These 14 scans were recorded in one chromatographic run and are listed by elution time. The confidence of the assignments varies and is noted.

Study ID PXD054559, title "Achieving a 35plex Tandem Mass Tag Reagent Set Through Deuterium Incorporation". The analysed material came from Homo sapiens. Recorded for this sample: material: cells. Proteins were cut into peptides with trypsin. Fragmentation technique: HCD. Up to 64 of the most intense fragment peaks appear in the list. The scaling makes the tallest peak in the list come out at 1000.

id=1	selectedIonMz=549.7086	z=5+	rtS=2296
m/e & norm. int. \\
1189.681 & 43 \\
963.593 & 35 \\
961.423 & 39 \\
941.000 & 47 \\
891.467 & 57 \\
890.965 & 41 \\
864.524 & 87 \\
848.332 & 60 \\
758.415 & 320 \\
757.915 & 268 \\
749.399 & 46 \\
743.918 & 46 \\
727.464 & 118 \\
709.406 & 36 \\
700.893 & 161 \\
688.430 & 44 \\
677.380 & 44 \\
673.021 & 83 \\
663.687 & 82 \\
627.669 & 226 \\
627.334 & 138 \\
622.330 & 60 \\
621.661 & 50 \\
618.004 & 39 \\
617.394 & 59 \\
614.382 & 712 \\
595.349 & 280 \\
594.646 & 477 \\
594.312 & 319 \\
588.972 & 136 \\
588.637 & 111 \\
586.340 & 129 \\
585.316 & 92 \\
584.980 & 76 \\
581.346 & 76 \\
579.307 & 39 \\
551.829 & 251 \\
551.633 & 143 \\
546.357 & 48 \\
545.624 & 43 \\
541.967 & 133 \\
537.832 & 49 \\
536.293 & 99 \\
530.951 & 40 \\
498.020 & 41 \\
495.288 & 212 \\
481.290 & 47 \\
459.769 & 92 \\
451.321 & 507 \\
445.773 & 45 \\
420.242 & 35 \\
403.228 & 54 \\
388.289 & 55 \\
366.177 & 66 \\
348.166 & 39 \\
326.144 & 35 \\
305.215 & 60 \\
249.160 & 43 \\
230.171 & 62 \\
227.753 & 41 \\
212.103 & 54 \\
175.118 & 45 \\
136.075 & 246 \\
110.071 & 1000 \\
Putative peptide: (tmtpro)-DRTQIALSPNNHEVHIYK(tmtpro) at M+1, 98%
Share of listed intensity explained: 75%
Matched peaks: 451.321 y1+ +K(tmtpro), 614.382 y2+ +Y, 727.464 y3+ +I, 864.524 y4+ +H, 963.593 y5+ +V, 420.242 b1+ +(tmtpro)-D, 403.228 b4++ +RTQ, 459.769 b5++ +I, 495.288 b6++ +A, 551.829 b7++ +L, 1189.681 b8+ +S, 595.349 b8++, 700.893 b10++ +PN, 757.915 b11++ +N, 890.965 b13++ +HE, 594.312 b13+++, 627.334 b14+++ +V, 673.021 b15+++ +H, 586.340 b8-H2O++, 749.399 b11-NH3++, 212.103 internal PN, 326.144 internal PNN, 348.166 internal HEV-H2O, 366.177 internal HEV, 110.071 imm H, 136.075 imm Y, 305.215 whole tag, 594.646 b13+++ isotope, 627.669 b14+++ isotope, 758.415 b11++ isotope, 891.467 b13++ isotope

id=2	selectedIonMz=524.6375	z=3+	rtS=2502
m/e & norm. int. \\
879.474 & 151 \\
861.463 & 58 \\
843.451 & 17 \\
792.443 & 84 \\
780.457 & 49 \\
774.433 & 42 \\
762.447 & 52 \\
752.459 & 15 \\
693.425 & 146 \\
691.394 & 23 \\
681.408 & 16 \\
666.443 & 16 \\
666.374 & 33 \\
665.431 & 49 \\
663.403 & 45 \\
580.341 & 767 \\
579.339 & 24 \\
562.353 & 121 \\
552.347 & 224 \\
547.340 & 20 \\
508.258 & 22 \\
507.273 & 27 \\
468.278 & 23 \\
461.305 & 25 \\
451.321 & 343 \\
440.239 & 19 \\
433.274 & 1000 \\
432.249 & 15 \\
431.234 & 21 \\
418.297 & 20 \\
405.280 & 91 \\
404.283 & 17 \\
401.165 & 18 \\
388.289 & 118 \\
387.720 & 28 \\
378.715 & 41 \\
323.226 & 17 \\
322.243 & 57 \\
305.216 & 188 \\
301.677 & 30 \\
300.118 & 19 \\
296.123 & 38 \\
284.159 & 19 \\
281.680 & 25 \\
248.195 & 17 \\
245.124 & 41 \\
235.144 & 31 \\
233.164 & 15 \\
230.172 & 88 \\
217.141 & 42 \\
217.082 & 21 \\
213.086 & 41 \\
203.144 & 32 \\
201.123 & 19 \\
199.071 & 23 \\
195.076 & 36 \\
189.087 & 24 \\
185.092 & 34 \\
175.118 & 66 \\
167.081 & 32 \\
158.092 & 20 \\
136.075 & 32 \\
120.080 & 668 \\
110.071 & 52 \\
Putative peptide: (tmtpro)-QFLSETE(-h2o)K(tmtpro), 75%; (tmtpro)-QFLSET(-h2o)EK(tmtpro), 10%; (tmtpro)-QFLSE(-h2o)TEK(tmtpro), 5%
Matched peaks, taking the likeliest candidate: 451.321 y1+ +K(tmtpro), 562.353 y2+ +E(-h2o), 281.680 y2++, 663.403 y3+ +T, 792.443 y4+ +E, 879.474 y5+ +S, 440.239 y5++, 433.274 b1+ +(tmtpro)-Q, 580.341 b2+ +F, 693.425 b3+ +L, 780.457 b4+ +S, 774.433 y4-H2O+, 387.720 y4-H2O++, 861.463 y5-H2O+, 431.234 y5-H2O++, 762.447 b4-H2O+, 405.280 a1+, 552.347 a2+, 665.431 a3+, 752.459 a4+, 185.092 internal TE(-h2o)-CO, 189.087 internal SE-CO, 195.076 internal TE(-h2o)-H2O, 199.071 internal SE-H2O, 201.123 internal LS, 213.086 internal TE(-h2o), 217.082 internal SE, 120.080 imm F, 305.216 whole tag

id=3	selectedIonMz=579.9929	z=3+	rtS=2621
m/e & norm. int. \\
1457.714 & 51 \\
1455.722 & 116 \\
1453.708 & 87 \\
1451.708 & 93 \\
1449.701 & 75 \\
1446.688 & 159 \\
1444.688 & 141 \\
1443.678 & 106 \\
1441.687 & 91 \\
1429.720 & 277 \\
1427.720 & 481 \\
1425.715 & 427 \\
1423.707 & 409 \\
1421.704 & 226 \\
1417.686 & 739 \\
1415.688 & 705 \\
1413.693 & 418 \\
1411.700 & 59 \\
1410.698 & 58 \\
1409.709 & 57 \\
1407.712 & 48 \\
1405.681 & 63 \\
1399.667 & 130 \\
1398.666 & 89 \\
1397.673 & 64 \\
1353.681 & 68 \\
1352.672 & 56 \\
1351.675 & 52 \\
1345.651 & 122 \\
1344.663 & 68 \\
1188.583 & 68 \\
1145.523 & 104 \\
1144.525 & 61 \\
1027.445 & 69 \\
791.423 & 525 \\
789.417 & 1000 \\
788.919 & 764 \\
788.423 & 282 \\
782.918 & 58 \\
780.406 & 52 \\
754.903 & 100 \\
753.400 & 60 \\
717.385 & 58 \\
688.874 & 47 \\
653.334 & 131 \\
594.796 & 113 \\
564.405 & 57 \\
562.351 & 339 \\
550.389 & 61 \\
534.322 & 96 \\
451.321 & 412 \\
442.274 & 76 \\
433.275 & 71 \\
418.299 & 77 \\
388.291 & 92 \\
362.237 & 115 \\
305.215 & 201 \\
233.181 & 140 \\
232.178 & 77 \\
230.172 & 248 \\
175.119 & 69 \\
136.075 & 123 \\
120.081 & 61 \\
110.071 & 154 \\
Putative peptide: not identified

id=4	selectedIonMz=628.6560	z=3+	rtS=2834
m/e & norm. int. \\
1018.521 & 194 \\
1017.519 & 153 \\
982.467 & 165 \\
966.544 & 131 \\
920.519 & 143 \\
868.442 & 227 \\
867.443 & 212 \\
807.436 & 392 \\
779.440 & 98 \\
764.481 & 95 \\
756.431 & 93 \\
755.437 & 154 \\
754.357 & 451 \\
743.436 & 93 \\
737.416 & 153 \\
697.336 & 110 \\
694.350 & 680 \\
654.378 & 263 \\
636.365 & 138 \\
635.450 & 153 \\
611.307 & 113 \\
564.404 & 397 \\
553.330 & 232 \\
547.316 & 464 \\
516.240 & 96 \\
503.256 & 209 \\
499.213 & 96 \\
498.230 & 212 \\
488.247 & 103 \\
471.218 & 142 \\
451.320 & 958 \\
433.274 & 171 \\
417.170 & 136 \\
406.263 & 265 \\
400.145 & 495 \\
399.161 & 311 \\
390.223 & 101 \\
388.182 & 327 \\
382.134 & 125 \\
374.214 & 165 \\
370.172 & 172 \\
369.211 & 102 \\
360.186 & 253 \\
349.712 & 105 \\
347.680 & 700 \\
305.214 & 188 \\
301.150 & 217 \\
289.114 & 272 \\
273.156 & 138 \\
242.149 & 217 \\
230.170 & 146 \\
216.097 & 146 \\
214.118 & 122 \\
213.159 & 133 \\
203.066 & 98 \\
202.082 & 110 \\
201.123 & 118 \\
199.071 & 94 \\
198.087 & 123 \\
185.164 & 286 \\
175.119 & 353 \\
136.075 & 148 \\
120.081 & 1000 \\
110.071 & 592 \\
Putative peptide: (tmtpro)-TFTTFDLGGHEQAR, 99%
Share of listed intensity explained: 34%
Matched peaks: 175.119 y1+ +R, 374.214 y3+ +QA, 503.256 y4+ +E, 697.336 y6+ +GH, 754.357 y7+ +G, 867.443 y8+ +L, 982.467 y9+ +D, 406.263 b1+ +(tmtpro)-T, 553.330 b2+ +F, 654.378 b3+ +T, 1017.519 b6+ +TFD, 636.365 b3-H2O+, 737.416 b4-H2O+, 110.071 imm H, 120.081 imm F, 305.214 whole tag, 868.442 y8+ isotope, 1018.521 b6+ isotope

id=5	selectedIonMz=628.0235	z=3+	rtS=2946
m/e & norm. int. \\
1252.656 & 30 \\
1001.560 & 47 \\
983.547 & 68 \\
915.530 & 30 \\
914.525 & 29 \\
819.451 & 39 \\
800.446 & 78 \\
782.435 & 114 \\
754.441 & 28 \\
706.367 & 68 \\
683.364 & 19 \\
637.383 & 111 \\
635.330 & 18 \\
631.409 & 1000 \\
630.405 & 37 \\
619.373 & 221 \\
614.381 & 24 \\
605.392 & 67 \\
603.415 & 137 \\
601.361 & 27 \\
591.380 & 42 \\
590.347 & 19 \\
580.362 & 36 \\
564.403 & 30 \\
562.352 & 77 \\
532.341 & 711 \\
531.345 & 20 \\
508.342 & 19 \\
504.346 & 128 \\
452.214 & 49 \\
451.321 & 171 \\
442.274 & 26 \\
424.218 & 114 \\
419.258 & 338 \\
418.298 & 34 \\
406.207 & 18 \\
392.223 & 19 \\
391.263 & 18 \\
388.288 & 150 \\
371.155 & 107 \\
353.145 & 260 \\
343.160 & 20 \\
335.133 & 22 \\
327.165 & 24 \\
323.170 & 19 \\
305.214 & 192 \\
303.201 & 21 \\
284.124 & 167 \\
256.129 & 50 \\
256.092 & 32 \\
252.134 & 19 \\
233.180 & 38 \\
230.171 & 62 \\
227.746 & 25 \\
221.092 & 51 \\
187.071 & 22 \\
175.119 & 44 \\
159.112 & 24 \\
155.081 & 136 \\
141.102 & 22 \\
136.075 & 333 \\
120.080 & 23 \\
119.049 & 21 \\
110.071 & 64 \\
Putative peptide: no peptide assigned

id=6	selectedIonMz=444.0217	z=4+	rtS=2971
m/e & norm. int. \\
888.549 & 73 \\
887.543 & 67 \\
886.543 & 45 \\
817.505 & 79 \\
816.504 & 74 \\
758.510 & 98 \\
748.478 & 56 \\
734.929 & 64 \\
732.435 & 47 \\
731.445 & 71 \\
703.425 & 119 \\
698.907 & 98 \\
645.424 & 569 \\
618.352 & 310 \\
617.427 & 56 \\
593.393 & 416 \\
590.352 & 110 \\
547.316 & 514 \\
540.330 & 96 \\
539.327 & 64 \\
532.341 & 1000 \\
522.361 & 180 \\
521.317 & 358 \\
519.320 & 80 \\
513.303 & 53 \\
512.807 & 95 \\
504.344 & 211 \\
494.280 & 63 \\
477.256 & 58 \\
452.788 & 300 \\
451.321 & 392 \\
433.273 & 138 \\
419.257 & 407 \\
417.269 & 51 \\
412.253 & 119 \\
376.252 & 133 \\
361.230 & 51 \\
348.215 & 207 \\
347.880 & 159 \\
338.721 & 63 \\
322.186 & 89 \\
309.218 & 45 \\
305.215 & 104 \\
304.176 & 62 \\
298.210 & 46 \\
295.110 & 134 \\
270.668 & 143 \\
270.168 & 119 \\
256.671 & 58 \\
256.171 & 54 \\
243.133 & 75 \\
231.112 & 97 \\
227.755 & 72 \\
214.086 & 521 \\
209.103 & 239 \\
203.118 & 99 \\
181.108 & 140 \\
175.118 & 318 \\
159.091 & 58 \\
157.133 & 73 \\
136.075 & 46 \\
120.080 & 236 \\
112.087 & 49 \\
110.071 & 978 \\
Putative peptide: (tmtpro)-AGNAIHAILLYRR at M+1, 99%
Share of listed intensity explained: 43%
Matched peaks: 175.118 y1+ +R, 494.280 y3+ +YR, 417.269 y6++ +ILL, 452.788 y7++ +A, 521.317 y8++ +H, 347.880 y8+++, 698.907 y12++, 376.252 b1+ +(tmtpro)-A, 433.273 b2+ +G, 547.316 b3+ +N, 618.352 b4+ +A, 477.256 y3-NH3+, 703.425 y5-NH3+, 816.504 y6-NH3+, 887.543 y7-NH3+, 512.807 y8-NH3++, 519.320 a3+, 590.352 a4+, 298.210 internal AIL, 322.186 internal AIH, 110.071 imm H, 112.087 imm R-NH3, 136.075 imm Y, 305.215 whole tag, 348.215 y8+++ isotope, 817.505 y6-NH3+ isotope, 888.549 y7-NH3+ isotope

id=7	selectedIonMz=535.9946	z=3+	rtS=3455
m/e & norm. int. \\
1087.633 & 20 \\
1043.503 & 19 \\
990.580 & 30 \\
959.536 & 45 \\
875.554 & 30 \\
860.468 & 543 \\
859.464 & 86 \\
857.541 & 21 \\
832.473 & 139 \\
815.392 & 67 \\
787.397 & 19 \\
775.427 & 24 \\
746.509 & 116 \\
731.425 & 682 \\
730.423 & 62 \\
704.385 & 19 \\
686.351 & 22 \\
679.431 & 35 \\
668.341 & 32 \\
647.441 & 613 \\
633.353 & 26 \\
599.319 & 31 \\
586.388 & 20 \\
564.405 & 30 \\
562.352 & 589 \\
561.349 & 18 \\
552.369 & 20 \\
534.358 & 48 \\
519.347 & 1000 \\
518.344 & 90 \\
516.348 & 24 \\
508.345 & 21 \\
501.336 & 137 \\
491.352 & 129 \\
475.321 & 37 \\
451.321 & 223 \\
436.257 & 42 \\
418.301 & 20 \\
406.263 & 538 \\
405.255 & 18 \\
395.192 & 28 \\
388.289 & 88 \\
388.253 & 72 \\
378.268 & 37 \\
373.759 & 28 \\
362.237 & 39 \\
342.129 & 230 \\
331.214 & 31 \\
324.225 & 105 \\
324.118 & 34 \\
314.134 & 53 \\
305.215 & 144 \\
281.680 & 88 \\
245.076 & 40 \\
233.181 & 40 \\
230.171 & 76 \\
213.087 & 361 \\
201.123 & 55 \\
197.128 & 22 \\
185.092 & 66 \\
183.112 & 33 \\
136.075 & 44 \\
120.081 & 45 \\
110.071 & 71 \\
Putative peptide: (tmtpro)-TLPDEVLT(-h2o)K(tmtpro), 90%
Share of listed intensity explained: 72%
Matched peaks: 451.321 y1+ +K(tmtpro), 534.358 y2+ +T(-h2o), 647.441 y3+ +L, 324.225 y3++, 746.509 y4+ +V, 373.759 y4++, 875.554 y5+ +E, 990.580 y6+ +D, 1087.633 y7+ +P, 406.263 b1+ +(tmtpro)-T, 519.347 b2+ +L, 731.425 b4+ +PD, 860.468 b5+ +E, 959.536 b6+ +V, 516.348 y2-H2O+, 857.541 y5-H2O+, 501.336 b2-H2O+, 378.268 a1+, 491.352 a2+, 832.473 a5+, 185.092 internal PD-CO, 197.128 internal LT(-h2o), 213.087 internal PD, 245.076 internal DE, 324.118 internal PDE-H2O, 342.129 internal PDE, 305.215 whole tag

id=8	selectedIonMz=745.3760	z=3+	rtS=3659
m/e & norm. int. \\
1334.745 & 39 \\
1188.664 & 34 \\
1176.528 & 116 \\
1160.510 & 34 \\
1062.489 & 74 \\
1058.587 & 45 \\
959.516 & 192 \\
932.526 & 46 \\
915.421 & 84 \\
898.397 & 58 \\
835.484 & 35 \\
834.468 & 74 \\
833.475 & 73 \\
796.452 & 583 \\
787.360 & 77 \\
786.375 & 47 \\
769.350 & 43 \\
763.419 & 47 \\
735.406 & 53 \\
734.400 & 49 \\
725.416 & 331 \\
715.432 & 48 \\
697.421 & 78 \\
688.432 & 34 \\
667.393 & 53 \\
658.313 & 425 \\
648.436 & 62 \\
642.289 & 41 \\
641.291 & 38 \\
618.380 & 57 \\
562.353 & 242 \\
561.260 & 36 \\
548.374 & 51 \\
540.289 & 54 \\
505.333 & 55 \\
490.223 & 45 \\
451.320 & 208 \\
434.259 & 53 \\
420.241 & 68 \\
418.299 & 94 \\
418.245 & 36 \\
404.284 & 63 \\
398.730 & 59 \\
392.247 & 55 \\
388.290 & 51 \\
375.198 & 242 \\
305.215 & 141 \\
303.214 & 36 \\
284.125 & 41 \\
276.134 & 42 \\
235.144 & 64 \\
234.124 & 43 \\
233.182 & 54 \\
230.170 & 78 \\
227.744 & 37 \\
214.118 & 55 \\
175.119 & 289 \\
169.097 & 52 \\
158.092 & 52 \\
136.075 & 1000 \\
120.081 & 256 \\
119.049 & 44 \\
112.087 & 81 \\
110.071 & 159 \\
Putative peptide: (tmtpro)-SLGYAYVNFQQ(deam)PADAER, 60%; (tmtpro)-SLGYAYVNFQ(deam)QPADAER, 35%
Matched peaks, taking the likeliest candidate: 175.119 y1+ +R, 375.198 y3+ +AE, 490.223 y4+ +D, 561.260 y5+ +A, 658.313 y6+ +P, 787.360 y7+ +Q(deam), 915.421 y8+ +Q, 1062.489 y9+ +F, 1176.528 y10+ +N, 392.247 b1+ +(tmtpro)-S, 505.333 b2+ +L, 562.353 b3+ +G, 725.416 b4+ +Y, 796.452 b5+ +A, 959.516 b6+ +Y, 1058.587 b7+ +V, 158.092 y1-NH3+, 641.291 y6-NH3+, 769.350 y7-H2O+, 898.397 y8-NH3+, 697.421 a4+, 169.097 internal PA, 214.118 internal VN, 276.134 internal FQ, 284.125 internal PAD, 112.087 imm R-NH3, 120.081 imm F, 136.075 imm Y, 305.215 whole tag

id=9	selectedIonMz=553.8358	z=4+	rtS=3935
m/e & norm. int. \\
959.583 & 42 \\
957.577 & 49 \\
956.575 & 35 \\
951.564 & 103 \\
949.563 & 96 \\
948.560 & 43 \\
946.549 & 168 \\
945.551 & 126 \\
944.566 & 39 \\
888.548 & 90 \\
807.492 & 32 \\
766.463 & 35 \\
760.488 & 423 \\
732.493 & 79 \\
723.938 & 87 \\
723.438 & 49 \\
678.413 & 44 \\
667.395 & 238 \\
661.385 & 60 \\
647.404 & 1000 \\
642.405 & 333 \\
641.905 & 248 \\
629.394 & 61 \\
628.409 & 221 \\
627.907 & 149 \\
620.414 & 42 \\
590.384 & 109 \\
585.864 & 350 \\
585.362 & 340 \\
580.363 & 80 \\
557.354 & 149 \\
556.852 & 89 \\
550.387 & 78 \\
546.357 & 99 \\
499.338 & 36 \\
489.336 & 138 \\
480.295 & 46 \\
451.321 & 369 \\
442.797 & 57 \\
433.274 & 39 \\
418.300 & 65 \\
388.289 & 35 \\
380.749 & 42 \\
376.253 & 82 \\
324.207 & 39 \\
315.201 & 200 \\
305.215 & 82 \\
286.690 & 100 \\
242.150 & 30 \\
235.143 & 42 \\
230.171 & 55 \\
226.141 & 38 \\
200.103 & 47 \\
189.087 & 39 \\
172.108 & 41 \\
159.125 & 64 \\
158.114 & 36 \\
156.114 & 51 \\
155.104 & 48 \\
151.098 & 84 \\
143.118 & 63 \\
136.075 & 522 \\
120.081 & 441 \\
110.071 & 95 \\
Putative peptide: (tmtpro)-K(tmtpro)FLDGIYVSEK(tmtpro) at M+1, 99%
Share of listed intensity explained: 43%
Matched peaks: 451.321 y1+ +K(tmtpro), 580.363 y2+ +E, 667.395 y3+ +S, 766.463 y4+ +V, 442.797 b2++ +(tmtpro)-K(tmtpro)F, 499.338 b3++ +L, 556.852 b4++ +D, 585.362 b5++ +G, 641.905 b6++ +I, 723.438 b7++ +Y, 120.081 imm F, 136.075 imm Y, 305.215 whole tag, 557.354 b4++ isotope, 585.864 b5++ isotope, 642.405 b6++ isotope, 723.938 b7++ isotope

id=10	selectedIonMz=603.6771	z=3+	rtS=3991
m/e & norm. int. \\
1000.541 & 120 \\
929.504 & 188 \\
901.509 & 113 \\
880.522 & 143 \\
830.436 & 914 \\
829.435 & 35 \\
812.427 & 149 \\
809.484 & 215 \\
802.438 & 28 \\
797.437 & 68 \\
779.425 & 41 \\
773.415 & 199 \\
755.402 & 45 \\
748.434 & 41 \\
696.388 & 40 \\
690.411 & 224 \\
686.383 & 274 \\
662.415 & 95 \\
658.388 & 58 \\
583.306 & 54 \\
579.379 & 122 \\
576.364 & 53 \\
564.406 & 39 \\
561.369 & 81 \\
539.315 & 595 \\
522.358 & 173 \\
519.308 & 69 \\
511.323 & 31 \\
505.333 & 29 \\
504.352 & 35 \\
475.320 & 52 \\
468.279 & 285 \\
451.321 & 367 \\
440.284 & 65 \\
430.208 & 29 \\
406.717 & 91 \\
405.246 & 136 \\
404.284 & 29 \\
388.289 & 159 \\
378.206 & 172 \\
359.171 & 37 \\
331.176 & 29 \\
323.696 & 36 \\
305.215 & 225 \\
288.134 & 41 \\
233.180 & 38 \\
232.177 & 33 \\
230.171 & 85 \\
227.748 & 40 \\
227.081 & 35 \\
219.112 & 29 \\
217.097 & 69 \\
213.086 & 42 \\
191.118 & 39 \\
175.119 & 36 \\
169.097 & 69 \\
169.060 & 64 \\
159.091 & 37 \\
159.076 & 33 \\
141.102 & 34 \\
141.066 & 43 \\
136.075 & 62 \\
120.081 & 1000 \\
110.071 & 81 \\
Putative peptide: (tmtpro)-YAFSGVAFT(-h2o)GAK(tmtpro), 90%
Share of listed intensity explained: 75%
Matched peaks: 451.321 y1+ +K(tmtpro), 522.358 y2+ +A, 579.379 y3+ +G, 662.415 y4+ +T(-h2o), 809.484 y5+ +F, 405.246 y5++, 880.522 y6+ +A, 468.279 b1+ +(tmtpro)-Y, 539.315 b2+ +A, 686.383 b3+ +F, 773.415 b4+ +S, 830.436 b5+ +G, 929.504 b6+ +V, 1000.541 b7+ +A, 505.333 y2-NH3+, 561.369 y3-H2O+, 755.402 b4-H2O+, 812.427 b5-H2O+, 440.284 a1+, 511.323 a2+, 658.388 a3+, 802.438 a5+, 901.509 a6+, 141.066 internal T(-h2o)G, 191.118 internal AF-CO, 219.112 internal AF, 288.134 internal FT(-h2o)G, 359.171 internal AFT(-h2o)G, 120.081 imm F, 136.075 imm Y, 305.215 whole tag

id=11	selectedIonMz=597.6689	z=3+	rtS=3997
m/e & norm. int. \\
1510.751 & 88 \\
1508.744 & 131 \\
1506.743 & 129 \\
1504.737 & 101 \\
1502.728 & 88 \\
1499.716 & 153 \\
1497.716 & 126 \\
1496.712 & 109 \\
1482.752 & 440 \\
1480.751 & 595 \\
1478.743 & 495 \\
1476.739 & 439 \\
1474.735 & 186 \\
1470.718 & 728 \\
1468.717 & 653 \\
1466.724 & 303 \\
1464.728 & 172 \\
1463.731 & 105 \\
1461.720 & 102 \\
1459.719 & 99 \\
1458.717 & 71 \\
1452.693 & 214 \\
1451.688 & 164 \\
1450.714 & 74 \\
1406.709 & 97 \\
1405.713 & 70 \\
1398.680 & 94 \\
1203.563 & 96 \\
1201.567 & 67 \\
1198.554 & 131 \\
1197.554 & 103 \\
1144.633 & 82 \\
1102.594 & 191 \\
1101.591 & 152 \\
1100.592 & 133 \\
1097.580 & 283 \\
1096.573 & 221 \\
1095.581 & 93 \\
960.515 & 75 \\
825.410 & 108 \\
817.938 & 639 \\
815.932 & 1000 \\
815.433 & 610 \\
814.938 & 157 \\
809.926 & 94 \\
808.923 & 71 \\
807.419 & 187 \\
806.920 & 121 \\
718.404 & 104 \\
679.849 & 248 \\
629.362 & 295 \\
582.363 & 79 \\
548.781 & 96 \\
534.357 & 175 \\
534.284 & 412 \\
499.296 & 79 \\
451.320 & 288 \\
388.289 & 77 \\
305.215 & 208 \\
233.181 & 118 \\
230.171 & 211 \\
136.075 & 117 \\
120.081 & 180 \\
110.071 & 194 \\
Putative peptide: (tmtpro)-NDIAINELMK(tmtpro) + a sodium ion in place of a proton (+21.982 Da) (site open), 40%
Matched peaks: 451.320 y1+ +K(tmtpro), 582.363 y2+ +M, 960.515 y5+ +NE(na)L, 1144.633 y7+ +AI, 629.362 y8++ +I, 534.284 b2+ +(tmtpro)-ND, 718.404 b4+ +IA, 305.215 whole tag

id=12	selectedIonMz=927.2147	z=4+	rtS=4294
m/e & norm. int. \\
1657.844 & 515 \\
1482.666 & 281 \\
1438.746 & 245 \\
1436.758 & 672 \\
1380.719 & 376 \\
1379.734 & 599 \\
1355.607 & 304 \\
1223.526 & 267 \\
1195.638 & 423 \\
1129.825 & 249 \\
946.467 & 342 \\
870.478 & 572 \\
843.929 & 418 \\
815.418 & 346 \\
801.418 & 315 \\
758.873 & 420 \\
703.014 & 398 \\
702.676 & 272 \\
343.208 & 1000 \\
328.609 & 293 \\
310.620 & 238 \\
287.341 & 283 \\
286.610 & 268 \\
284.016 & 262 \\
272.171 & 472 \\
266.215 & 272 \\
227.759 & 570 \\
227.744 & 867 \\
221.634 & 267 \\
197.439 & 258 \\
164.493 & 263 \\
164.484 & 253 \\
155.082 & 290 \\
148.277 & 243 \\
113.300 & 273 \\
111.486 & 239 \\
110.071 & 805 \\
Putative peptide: (tmtpro)-RNEAASPGSGGGGGGLGPGAHGYGPSPIDLWLDAPR at M+1, 90%
Share of listed intensity explained: 46%
Matched peaks: 272.171 y2+ +PR, 343.208 y3+ +A, 870.478 y7+, 1195.638 y10+ +PID, 1379.734 y12+ +PS, 1436.758 y13+ +G, 758.873 b15++, 815.418 b16++ +L, 843.929 b17++ +G, 702.676 b22+++, 155.082 internal PG, 110.071 imm H, 703.014 b22+++ isotope

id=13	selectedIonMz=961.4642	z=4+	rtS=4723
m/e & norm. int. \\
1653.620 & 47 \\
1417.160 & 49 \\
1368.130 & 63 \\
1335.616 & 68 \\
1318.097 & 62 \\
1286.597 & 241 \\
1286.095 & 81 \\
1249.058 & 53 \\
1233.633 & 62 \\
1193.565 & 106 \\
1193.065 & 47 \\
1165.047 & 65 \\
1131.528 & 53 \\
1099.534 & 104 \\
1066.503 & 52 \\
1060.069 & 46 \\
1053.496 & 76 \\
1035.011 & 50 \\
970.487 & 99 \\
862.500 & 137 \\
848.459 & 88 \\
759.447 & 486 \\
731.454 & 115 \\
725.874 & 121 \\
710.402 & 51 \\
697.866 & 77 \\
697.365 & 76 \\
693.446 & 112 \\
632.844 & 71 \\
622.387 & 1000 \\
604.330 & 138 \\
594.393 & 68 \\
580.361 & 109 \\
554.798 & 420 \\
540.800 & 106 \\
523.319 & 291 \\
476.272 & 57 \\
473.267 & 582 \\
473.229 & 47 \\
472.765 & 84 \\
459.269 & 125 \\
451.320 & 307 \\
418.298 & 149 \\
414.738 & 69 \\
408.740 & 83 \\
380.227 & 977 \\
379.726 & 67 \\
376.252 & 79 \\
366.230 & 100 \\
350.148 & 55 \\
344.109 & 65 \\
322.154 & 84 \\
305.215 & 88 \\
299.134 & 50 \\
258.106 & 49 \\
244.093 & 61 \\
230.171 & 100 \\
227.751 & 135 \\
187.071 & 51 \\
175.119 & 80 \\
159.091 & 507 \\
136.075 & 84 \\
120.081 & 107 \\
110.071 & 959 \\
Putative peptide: (tmtpro)-AFVHWYVGEGMEEGEFSEAREDM(ox)AALEK(tmtpro) at M+1, 90%
Share of listed intensity explained: 74%
Matched peaks: 451.320 y1+ +K(tmtpro), 580.361 y2+ +E, 693.446 y3+ +L, 1066.503 y16++, 1318.097 y21++, 376.252 b1+ +(tmtpro)-A, 523.319 b2+ +F, 622.387 b3+ +V, 759.447 b4+ +H, 380.227 b4++, 473.267 b5++ +W, 554.798 b6++ +Y, 604.330 b7++ +V, 632.844 b8++ +G, 697.365 b9++ +E, 725.874 b10++ +G, 1286.095 y21-CH4SO++, 594.393 a3+, 731.454 a4+, 187.071 internal GE, 244.093 internal GEG, 322.154 internal WY-CO, 350.148 internal WY, 110.071 imm H, 120.081 imm F, 136.075 imm Y, 159.091 imm W, 305.215 whole tag, 697.866 b9++ isotope, 1286.597 y21-CH4SO++ isotope

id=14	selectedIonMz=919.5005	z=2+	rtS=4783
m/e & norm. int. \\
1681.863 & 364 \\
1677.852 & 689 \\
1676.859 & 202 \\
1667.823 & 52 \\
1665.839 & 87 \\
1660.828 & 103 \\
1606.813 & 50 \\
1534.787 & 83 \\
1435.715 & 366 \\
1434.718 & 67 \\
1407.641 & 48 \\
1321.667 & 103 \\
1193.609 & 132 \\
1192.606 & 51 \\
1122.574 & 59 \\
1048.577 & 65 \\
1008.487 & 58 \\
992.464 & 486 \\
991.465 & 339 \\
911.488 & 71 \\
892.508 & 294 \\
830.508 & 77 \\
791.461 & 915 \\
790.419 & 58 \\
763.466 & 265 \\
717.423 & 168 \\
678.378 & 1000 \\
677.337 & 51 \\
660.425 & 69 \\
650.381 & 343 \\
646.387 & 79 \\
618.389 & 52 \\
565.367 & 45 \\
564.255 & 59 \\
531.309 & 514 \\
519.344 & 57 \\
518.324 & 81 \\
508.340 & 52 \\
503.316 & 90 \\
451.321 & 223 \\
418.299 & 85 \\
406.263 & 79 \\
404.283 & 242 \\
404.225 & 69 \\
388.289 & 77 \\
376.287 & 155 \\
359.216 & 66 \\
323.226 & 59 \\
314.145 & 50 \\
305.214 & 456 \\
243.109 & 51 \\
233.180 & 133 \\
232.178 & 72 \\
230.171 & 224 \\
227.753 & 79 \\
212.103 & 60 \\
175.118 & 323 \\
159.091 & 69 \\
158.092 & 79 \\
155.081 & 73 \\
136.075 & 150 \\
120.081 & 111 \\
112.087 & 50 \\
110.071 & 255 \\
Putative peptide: (tmtpro)-VNQAIW(diox)LLC(cam)TGAR, 90%
Share of listed intensity explained: 24%
Matched peaks: 175.118 y1+ +R, 404.225 y4+ +TGA, 564.255 y5+ +C(cam), 677.337 y6+ +L, 790.419 y7+ +L, 1008.487 y8+ +W(diox), 1192.606 y10+ +AI, 1434.718 y12+ +NQ, 404.283 b1+ +(tmtpro)-V, 518.324 b2+ +N, 646.387 b3+ +Q, 717.423 b4+ +A, 830.508 b5+ +I, 1048.577 b6+ +W(diox), 158.092 y1-NH3+, 991.465 y8-NH3+, 376.287 a1+, 618.389 a3+, 112.087 imm R-NH3, 159.091 imm W, 305.214 whole tag